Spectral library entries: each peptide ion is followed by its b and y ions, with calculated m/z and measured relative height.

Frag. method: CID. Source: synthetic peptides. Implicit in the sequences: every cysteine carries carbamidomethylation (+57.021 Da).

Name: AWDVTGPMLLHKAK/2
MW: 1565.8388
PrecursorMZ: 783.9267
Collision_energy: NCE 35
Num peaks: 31
258.124 12 b2
346.245 9 y3
373.151 47 b3
469.286 2 y8(2+)
472.219 9 b4
483.304 20 y4
497.797 8 y9(2+)
548.321 18 y10(2+)
573.267 12 b5
596.388 19 y5
597.855 28 y11(2+)
611.308 2 b11(2+)
630.288 10 b6
655.368 50 y12(2+)
675.355 5 b12(2+)
709.472 16 y6
710.874 22 b13(2+)
727.341 9 b7
748.408 16 y13(2+)
840.512 5 y7
858.381 2 b8
937.565 57 y8
971.466 8 b9
994.587 100 y9
1084.550 10 b10
1095.634 99 y10
1194.703 14 y11
1221.609 20 b11
1309.730 16 y12
1349.703 18 b12
1420.741 5 b13

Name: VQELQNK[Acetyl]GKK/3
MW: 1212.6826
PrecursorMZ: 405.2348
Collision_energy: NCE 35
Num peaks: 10
228.134 12 b2
357.177 2 b3
372.722 2 y6(2+)
429.264 8 y7(2+)
441.738 1 b7(2+)
470.261 2 b4
493.785 100 y8(2+)
534.296 1 b9(2+)
557.814 41 y9(2+)
616.378 1 y5

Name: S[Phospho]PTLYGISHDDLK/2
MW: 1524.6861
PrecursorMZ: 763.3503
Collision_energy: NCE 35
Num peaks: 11
260.197 4 y2
375.224 1 y3
580.801 1 y10(2+)
627.310 1 y5
631.325 15 y11(2+)
679.851 18 y12(2+)
714.342 100 y6
884.447 5 y8
1047.510 6 y9
1160.595 2 y10
1266.504 3 b11

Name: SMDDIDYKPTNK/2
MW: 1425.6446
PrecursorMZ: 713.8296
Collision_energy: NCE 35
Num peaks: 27
219.080 7 b2
261.156 5 y2
334.107 12 b3
362.203 7 y3
433.224 3 y7(2+)
449.134 31 b4
459.256 95 y4
489.766 12 y8(2+)
533.232 3 b9(2+)
547.280 35 y9(2+)
562.218 18 b5
583.755 4 b10(2+)
587.351 38 y5
604.793 59 y10(2+)
640.777 5 b11(2+)
670.314 7 y11(2+)
677.245 52 b6
750.414 100 y6
840.308 34 b7
865.441 97 y7
968.403 10 b8
978.525 30 y8
1065.456 24 b9
1093.552 11 y9
1166.503 4 b10
1208.579 23 y10
1280.546 10 b11

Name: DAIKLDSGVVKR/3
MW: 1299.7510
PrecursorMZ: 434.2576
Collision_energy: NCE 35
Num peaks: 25
175.119 7 y1
187.071 6 b2
201.645 5 y3(2+)
251.179 6 y4(2+)
279.690 7 y5(2+)
300.155 3 b3
303.214 11 y2
323.206 100 y6(2+)
328.684 2 b6(2+)
372.200 22 b7(2+)
380.719 6 y7(2+)
402.282 37 y3
428.250 9 b4
437.261 5 y8(2+)
501.351 52 y4
541.334 3 b5
557.851 25 y10(2+)
558.372 26 y5
593.369 2 y11(2+)
645.404 5 y6
656.361 23 b6
760.431 3 y7
800.415 7 b8
873.515 3 y8
899.483 2 b9

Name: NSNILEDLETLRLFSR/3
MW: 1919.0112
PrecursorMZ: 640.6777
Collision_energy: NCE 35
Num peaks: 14
202.082 4 b2
316.125 4 b3
429.209 8 b4
446.772 3 y7(2+)
511.293 3 y8(2+)
542.293 3 b5
567.835 6 y9(2+)
625.349 7 y10(2+)
689.870 37 y11(2+)
746.412 100 y12(2+)
802.954 35 y13(2+)
859.975 47 y14(2+)
899.447 2 b8
903.491 5 y15(2+)

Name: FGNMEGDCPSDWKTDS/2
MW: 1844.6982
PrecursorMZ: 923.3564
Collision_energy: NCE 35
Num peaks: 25
319.140 5 b3
322.124 2 y3
450.219 22 y4
468.209 2 y8(2+)
548.224 2 y9(2+)
579.223 9 b5
634.248 2 y11(2+)
636.299 34 y5
751.326 33 y6
762.798 20 b13(2+)
764.290 3 y13(2+)
813.322 19 b14(2+)
821.311 9 y14(2+)
838.358 4 y7
849.822 12 y15(2+)
870.835 100 b15(2+)
911.302 6 b8
935.411 34 y8
1008.355 1 b9
1095.441 41 y9
1210.414 48 b11
1267.490 42 y11
1396.532 41 y12
1524.588 11 b13
1527.573 4 y13

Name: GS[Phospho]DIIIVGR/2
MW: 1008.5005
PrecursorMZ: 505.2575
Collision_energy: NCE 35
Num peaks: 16
175.119 4 y1
225.027 2 b2
232.140 69 y2
331.209 75 y3
340.054 2 b3
393.248 1 y7(2+)
444.293 100 y4
453.138 36 b4
476.747 82 y8(2+)
557.377 79 y5
566.222 30 b5
670.461 6 y6
679.306 33 b6
778.375 29 b7
785.488 2 y7
835.396 2 b8

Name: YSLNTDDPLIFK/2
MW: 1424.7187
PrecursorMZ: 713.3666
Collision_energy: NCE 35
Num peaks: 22
251.103 14 b2
294.181 60 y2
364.187 3 b3
407.265 16 y3
478.230 18 b4
520.349 2 y4
531.777 4 y9(2+)
579.277 67 b5
588.319 42 y10(2+)
617.402 100 y5
631.835 6 y11(2+)
694.304 14 b6
732.429 30 y6
809.331 30 b7
847.456 68 y7
948.504 81 y8
1019.468 7 b9
1062.547 82 y9
1132.552 30 b10
1175.631 29 y10
1262.663 11 y11
1279.620 6 b11

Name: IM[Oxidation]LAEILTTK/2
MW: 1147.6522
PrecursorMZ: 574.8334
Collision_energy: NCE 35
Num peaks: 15
248.160 2 y2
261.127 27 b2
349.208 10 y3
374.211 14 b3
444.774 1 y8(2+)
445.248 6 b4
462.292 9 y4
518.291 18 y9(2+)
687.375 6 b6
704.419 18 y6
775.456 39 y7
800.459 5 b7
888.540 100 y8
901.506 1 b8
1035.575 6 y9

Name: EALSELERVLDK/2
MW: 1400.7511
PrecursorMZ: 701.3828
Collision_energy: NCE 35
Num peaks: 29
201.087 6 b2
262.140 49 y2
314.171 6 b3
375.224 24 y3
401.203 4 b4
436.764 2 y7(2+)
464.740 6 b8(2+)
474.292 24 y4
501.285 4 y8(2+)
514.275 5 b9(2+)
530.246 9 b5
544.801 17 y9(2+)
570.817 3 b10(2+)
601.343 72 y10(2+)
628.330 3 b11(2+)
630.393 65 y5
636.862 49 y11(2+)
643.330 5 b6
759.436 34 y6
772.372 7 b7
872.520 64 y7
928.473 30 b8
1001.563 27 y8
1027.542 48 b9
1088.595 63 y9
1140.626 100 b10
1201.679 7 y10
1255.653 92 b11
1272.716 1 y11

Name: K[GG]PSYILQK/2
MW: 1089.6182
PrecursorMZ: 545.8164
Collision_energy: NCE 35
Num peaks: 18
251.173 1 y4(2+)
275.171 15 y2
295.650 6 b4(2+)
340.198 53 b2
352.192 1 b5(2+)
388.255 35 y3
408.734 4 b6(2+)
424.747 5 y7(2+)
427.230 11 b3
472.764 2 b7(2+)
501.340 25 y4
590.293 20 b4
664.403 23 y5
703.377 54 b5
751.435 100 y6
816.461 58 b6
848.488 100 y7
944.520 52 b7

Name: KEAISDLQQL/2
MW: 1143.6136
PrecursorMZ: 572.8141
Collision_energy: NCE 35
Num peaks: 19
258.145 11 b2
260.160 21 y2
329.182 7 b3
379.208 5 b7(2+)
388.219 10 y3
442.266 70 b4
443.237 29 b8(2+)
501.303 11 y4
507.267 100 b9(2+)
529.298 20 b5
616.330 7 y5
644.325 17 b6
703.362 40 y6
757.409 36 b7
816.446 7 y7
885.468 73 b8
887.483 7 y8
1013.526 8 b9
1016.526 3 y9